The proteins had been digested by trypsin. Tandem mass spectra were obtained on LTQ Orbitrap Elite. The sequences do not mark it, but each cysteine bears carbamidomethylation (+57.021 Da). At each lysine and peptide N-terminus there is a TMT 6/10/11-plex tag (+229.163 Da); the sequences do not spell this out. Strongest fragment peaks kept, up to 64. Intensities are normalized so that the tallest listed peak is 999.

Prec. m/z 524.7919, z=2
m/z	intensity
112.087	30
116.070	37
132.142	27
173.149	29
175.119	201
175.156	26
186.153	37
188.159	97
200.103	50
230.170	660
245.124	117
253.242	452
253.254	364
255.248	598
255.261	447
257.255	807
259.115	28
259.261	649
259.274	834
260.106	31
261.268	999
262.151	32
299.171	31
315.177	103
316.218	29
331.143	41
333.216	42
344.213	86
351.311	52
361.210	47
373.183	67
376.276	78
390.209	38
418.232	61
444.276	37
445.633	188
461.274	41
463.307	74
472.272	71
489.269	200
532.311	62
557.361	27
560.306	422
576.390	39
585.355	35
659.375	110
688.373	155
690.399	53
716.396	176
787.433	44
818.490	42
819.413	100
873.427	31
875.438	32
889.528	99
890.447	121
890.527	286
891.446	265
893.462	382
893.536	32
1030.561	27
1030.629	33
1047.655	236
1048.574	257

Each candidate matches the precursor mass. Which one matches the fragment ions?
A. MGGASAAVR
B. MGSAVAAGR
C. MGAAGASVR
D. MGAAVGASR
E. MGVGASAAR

Candidate D. Matched ions (b and y): 4 for A, 4 for B, 6 for C, 11 for D and 4 for E.

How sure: almost certain
Fragment assignments: 112.087 is imm R-NH3, 175.119 is y1, 230.170 is whole tag, 245.124 is y2-NH3, 262.151 is y2, 315.177 is y3-H2O, 333.216 is a1, 361.210 is b1, 373.183 is y4-NH3, 390.209 is y4, 418.232 is b2, 461.274 is a3, 489.269 is b3, 532.311 is a4, 560.306 is b4, 659.375 is b5, 688.373 is y8, 716.396 is b6, 787.433 is b7, 1048.574 is precursor